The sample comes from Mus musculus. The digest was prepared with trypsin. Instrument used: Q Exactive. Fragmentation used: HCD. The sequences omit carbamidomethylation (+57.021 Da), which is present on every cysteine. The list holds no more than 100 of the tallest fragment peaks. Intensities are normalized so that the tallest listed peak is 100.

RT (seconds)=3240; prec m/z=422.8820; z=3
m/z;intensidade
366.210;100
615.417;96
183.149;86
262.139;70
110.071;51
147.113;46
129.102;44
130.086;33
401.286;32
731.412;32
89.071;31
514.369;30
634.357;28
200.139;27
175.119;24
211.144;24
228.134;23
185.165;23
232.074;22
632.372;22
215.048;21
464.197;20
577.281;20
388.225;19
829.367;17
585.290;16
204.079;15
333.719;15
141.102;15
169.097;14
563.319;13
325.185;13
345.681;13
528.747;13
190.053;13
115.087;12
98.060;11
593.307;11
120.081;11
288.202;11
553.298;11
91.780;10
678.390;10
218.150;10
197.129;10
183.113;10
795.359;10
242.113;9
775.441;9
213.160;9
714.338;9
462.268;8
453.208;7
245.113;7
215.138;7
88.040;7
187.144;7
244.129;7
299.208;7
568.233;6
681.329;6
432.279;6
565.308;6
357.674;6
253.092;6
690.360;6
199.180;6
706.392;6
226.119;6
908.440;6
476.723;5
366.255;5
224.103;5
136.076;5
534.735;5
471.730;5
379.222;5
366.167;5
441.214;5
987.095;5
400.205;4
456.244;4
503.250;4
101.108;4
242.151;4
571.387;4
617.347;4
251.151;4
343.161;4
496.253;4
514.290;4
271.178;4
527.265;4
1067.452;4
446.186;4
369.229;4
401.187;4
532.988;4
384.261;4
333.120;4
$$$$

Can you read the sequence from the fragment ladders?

Given a precursor m/z of 422.8820 and a charge of 3+, the neutral mass equals 1265.624 Da.

y ladder as read from the C-terminus, with water plus a proton (19.018) as the base:
y1 147.113: +128.095 = K
y2 262.139: +115.026 = D
y4 464.197: +202.058 = a gap (could be A + M, or D + S, in either order)
y5 577.281: +113.084 = L/I
y6 714.338: +137.057 = H
y7 829.367: +115.029 = D
Going from the last y ion to the whole peptide (MH+): 437.26 = unidentified residues

b ions, from the N-terminus, starting at a proton (1.007):
b2 211.144: +210.137 = a gap (could be L/I + P, in either order)
b3 325.185: +114.041 = N
b5 553.298: +228.113 = a gap (could be D + L/I, or E + V, or M + P, in either order)
b6 690.360: +137.062 = H

From b 325.185, y 829.367 and the neutral mass: 113.09 = L/I

Reading, N- to C-terminus: <gap 210.137>NLDHL<gap 202.058>DK (unresolved stretches are given as masses). I and L are not distinguished.

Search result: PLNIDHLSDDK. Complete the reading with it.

The gap of 210.137 is PL, calculated 210.137.
The gap of 202.058 is SD, calculated 202.059.
Calculated mass 1265.625 Da; observed 1265.624 Da.

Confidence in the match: 99%
Peak identities: 147.113 -> y1 +K, 262.139 -> y2 +D, 464.197 -> y4 +SD, 577.281 -> y5 +L, 714.338 -> y6 +H, 357.674 -> y6++, 829.367 -> y7 +D, 471.730 -> y8++ +I, 528.747 -> y9++ +N, 585.290 -> y10++ +L, 211.144 -> b2 +PL, 325.185 -> b3 +N, 553.298 -> b5 +ID, 690.360 -> b6 +H, 345.681 -> b6++, 503.250 -> b9++ +LSD, 129.102 -> y1-H2O, 130.086 -> y1-NH3, 244.129 -> y2-H2O, 245.113 -> y2-NH3, 446.186 -> y4-H2O, 183.149 -> a2, 343.161 -> int NID, 453.208 -> int DHLS, 456.244 -> int LNID, 88.040 -> D immonium, 101.108 -> K immonium, 110.071 -> H immonium